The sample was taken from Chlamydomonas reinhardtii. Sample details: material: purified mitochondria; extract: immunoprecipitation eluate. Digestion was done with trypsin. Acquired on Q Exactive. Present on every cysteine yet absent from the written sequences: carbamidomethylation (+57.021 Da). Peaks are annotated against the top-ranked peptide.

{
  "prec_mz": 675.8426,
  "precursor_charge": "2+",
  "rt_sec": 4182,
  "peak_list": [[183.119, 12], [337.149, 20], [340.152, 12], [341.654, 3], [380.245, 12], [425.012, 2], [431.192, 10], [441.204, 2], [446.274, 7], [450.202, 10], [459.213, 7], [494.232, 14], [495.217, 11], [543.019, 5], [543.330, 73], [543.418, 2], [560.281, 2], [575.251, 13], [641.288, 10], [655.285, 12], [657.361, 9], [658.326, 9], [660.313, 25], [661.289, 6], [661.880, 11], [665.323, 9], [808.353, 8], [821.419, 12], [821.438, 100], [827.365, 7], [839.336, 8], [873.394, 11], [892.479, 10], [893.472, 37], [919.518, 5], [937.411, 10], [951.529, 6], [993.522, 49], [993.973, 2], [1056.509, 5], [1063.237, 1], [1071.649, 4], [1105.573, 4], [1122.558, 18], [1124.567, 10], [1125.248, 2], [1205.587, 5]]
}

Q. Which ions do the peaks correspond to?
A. b3-H2O at 340.152; b4-H2O at 441.204; y3 at 446.274; b4 at 459.213; y4 at 543.330; b7 at 808.353; y6 at 821.438; y7 at 892.479; y8 at 993.522; y9 at 1122.558

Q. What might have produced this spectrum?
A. EVETAFMPWLK - very strong

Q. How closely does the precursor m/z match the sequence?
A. Calculated m/z 675.8418 implies an error of +1.2 ppm.

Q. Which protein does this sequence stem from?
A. Flagellar radial spoke protein 3 (RSP3, P12759), residues 273 to 283.

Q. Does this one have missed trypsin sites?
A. No site was missed.

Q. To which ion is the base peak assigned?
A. m/z 821.438 is due to y6, that is, the last 6 residues (FMPWLK), charge 1+.